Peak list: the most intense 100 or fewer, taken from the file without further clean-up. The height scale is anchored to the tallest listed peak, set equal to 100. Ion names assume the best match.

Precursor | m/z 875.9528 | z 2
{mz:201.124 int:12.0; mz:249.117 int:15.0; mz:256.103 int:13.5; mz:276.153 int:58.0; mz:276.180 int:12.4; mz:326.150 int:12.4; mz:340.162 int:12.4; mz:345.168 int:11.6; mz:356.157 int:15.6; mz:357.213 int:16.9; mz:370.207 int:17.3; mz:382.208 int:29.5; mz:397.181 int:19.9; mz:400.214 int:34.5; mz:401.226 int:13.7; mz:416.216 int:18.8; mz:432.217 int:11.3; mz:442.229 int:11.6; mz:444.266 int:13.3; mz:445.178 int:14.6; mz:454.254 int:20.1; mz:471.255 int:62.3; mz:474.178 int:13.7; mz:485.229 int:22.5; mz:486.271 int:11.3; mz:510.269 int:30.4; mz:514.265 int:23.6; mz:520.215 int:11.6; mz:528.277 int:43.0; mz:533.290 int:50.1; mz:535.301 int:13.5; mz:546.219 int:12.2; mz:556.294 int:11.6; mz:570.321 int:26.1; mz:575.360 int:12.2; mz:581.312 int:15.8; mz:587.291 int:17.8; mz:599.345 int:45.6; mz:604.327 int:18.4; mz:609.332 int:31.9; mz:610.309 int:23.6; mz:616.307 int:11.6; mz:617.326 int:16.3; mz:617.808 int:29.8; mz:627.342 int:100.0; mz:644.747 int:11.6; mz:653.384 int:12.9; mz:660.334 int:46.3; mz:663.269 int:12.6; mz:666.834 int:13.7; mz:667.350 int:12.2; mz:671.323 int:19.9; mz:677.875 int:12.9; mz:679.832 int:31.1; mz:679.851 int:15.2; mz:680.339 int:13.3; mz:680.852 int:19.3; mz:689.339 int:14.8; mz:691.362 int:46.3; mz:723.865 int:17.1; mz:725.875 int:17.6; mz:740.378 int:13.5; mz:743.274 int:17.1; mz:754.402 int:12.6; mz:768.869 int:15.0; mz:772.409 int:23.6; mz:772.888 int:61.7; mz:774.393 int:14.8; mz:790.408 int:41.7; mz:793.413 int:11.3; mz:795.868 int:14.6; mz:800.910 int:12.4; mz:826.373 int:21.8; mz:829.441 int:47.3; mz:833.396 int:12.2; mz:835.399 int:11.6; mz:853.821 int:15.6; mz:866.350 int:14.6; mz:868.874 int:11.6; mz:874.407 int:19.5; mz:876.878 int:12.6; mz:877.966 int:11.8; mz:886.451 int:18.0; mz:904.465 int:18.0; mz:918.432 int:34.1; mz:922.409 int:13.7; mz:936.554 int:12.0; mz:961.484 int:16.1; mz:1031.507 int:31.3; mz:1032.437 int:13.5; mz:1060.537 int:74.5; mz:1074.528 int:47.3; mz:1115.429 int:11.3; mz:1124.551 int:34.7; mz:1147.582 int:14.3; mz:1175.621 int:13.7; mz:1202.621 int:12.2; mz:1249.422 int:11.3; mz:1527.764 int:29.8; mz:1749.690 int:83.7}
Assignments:
276.153	y3
533.290	y6
604.327	y7
691.362	y8
1124.551	y12
400.214	b5
471.255	b6
528.277	b7
627.342	b8
790.408	b9
904.465	b10
961.484	b11
1060.537	b12
1147.582	b13
357.213	y4-H2O
829.441	y10-H2O
382.208	b5-H2O
510.269	b7-H2O
609.332	b8-H2O
772.409	b9-H2O
886.451	b10-H2O
599.345	a8
Proposed sequence: GAISAAGVYNGVSATGVSIG (prob. 99%)
Elemental formula: C75H123N21O27
Explained intensity: 38%
Backbone bonds with an ion: 11 of 19
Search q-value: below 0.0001
Protein's organism: Caulobacter vibrioides
Peptide ends: one end was not made by the enzyme
Stretches of unproven order: G1-A5, T15-V17, S18-G20

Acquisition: Sample source (organism): Caulobacter vibrioides NA1000. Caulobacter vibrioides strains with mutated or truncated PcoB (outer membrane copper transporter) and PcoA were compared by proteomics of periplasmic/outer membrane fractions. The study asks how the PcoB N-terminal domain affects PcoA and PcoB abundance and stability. The sample: strain: NA1000; medium: PYE. Proteolytic enzyme: trypsin. For these measurements the instrument was timsTOF Pro.